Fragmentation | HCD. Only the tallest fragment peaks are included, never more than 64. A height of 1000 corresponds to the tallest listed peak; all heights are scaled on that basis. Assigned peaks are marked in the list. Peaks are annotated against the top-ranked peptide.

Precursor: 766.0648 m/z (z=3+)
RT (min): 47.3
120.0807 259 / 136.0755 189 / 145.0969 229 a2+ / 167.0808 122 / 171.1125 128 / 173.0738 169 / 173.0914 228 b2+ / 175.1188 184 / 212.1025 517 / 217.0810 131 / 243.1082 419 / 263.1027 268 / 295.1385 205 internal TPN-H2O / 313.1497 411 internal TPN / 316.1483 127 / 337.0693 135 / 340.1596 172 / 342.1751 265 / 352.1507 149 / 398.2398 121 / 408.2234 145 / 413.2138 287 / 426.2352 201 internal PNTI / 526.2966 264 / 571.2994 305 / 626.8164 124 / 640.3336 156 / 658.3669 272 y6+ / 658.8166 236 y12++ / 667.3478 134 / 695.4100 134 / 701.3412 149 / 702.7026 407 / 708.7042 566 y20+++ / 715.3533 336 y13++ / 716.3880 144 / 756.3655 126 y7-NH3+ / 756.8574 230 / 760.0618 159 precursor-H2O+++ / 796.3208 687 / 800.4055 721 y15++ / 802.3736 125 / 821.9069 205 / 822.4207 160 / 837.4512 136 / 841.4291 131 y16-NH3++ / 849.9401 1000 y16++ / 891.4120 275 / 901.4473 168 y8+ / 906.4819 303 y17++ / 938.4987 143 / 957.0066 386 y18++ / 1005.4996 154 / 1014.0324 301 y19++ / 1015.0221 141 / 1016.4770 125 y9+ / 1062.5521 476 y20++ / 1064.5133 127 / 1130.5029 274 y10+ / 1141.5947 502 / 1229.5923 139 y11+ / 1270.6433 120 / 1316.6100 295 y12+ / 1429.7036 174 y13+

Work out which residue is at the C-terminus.
Lysine [K].

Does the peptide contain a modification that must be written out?
Negative.

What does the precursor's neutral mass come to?
First m/z − 1.00728, then × 3: 2295.173 Da.

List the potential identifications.
  ATPNTIVAVLSVNDQDSGPNRK: high, 99%